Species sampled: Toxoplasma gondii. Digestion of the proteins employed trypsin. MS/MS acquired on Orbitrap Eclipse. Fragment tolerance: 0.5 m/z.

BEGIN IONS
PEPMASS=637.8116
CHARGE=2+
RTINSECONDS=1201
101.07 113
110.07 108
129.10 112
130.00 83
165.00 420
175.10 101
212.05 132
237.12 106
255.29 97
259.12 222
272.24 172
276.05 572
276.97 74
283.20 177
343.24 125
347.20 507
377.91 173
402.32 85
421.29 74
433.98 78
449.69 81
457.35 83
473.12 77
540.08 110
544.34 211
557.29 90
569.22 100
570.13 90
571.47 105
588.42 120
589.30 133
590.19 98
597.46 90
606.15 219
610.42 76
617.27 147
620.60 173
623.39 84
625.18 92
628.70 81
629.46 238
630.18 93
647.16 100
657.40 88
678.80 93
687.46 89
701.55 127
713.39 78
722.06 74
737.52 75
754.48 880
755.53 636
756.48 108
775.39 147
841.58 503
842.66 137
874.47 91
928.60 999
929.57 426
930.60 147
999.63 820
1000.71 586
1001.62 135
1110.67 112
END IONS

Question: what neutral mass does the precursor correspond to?
It is 1273.609 Da, since (m/z − 1.00728) × 2 gives that value.

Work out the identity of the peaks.
175.10 [y1], 272.24 [y2], 343.24 [y3], 457.35 [y4], 544.34 [y5], 657.40 [y6], 754.48 [y7], 377.91 [y7++], 841.58 [y8], 421.29 [y8++], 928.60 [y9], 999.63 [y10], 276.05 [b2], 347.20 [b3], 737.52 [y7-NH3], 259.12 [b2-NH3], 713.39 [b7-H2O], 842.66 [y8 13C], 929.57 [y9 13C], 1000.71 [y10 13C]

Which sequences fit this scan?
M(ox)QASSPLSNAPR (very strong)

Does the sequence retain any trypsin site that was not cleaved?
Missed cleavages: none.

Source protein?
Transmembrane protein (TGME49_311230, A0A125YPQ0), residues 2835 to 2846.